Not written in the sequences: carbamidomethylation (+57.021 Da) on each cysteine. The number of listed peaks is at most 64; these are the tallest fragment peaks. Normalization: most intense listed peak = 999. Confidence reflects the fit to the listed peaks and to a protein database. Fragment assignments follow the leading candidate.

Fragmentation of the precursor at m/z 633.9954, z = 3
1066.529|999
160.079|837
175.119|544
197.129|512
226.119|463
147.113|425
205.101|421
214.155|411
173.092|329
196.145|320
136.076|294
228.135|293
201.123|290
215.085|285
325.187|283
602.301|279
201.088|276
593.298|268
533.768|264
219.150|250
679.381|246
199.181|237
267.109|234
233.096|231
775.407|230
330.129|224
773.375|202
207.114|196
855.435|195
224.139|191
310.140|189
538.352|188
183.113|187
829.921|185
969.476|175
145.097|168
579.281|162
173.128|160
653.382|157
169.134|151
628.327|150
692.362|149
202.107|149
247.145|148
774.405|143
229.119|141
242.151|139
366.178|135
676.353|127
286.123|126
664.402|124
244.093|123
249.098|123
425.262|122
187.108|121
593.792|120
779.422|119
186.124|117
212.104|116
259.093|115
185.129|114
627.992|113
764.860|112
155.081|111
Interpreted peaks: 175.119 -> y1, 425.262 -> y3, 538.352 -> y4, 855.435 -> y7, 969.476 -> y8, 1066.529 -> y9, 533.768 -> y9 2+, 602.301 -> y10 2+, 773.375 -> y13 2+, 829.921 -> y14 2+, 242.151 -> b2, 593.298 -> y10-H2O 2+, 764.860 -> y13-NH3 2+, 224.139 -> b2-H2O, 679.381 -> b6-H2O, 214.155 -> a2, 627.992 -> precursor-H2O 3+, 366.178 -> int VEH, 628.327 -> precursor-H2O 3+ M+1
Proposed sequence: QLLNVEHPNSDDILHR (confident)
Elemental formula: C81H130N26O27
Calculated mass: 1898.9599 Da
Precursor error: +2.4 ppm
Intensity explained: 33%
Bonds covered: 9 of 15
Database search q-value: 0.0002
From protein: Spectrin beta chain (unc-70, E0AHA7)
Species: Caenorhabditis elegans
Measured neutral mass: 1898.964 Da

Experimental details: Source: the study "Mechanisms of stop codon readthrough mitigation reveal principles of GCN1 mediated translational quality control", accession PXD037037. The study's record names Caenorhabditis elegans and Homo sapiens. Proteolytic enzyme: trypsin. Acquired on Q Exactive HF with HCD.